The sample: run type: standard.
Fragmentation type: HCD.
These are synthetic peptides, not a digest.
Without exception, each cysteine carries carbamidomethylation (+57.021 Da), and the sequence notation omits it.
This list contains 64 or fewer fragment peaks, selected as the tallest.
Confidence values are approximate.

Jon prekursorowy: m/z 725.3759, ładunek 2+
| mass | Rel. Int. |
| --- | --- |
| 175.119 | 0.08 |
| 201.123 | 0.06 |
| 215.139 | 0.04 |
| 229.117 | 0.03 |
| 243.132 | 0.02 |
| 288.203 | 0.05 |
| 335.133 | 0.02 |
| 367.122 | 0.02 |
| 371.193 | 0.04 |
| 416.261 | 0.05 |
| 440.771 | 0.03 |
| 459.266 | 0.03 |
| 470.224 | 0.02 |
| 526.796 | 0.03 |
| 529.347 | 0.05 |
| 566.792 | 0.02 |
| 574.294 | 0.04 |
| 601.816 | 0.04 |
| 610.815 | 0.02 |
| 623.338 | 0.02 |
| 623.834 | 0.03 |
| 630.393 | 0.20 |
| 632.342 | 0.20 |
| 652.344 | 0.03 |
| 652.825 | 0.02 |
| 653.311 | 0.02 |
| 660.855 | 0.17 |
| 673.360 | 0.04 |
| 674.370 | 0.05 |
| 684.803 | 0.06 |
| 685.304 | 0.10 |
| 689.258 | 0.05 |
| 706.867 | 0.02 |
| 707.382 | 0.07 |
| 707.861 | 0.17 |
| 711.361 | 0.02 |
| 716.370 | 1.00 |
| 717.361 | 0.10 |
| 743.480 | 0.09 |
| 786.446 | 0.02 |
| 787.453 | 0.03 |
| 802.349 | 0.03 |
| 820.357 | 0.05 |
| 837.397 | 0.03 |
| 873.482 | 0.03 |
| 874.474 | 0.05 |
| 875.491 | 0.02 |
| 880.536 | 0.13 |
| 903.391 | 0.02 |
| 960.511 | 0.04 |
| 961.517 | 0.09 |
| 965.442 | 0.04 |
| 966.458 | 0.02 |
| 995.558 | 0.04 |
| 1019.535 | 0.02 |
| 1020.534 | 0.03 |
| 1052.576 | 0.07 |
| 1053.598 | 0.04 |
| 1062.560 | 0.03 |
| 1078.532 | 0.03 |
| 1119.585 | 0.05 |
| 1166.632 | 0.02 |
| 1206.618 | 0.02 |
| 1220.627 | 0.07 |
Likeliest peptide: EGPNGDHITLQLR
Conf.: 99%
Modified residues: none | Elemental formula: C61H100N20O21 | Monoisotopic mass: 1448.7372 Da | Mass error: +0.0 ppm | Bond coverage: 12 of 12 | Observed mass: 1448.737 Da
Explained peaks: 175.119 y(1); 215.139 int(IT); 288.203 y(2); 416.261 y(3); 440.771 y(7)(2+); 526.796 y(9)(2+); 529.347 y(4); 623.338 y(11)-H2O(2+); 623.834 y(11)-NH3(2+); 630.393 y(5); 632.342 y(11)(2+); 652.344 y(12)-NH3(2+); 660.855 y(12)(2+); 689.258 b(7)-H2O; 716.370 prec-H2O(2+); 743.480 y(6); 802.349 b(8)-H2O; 820.357 b(8); 880.536 y(7); 903.391 b(9)-H2O; 995.558 y(8); 1052.576 y(9); 1166.632 y(10)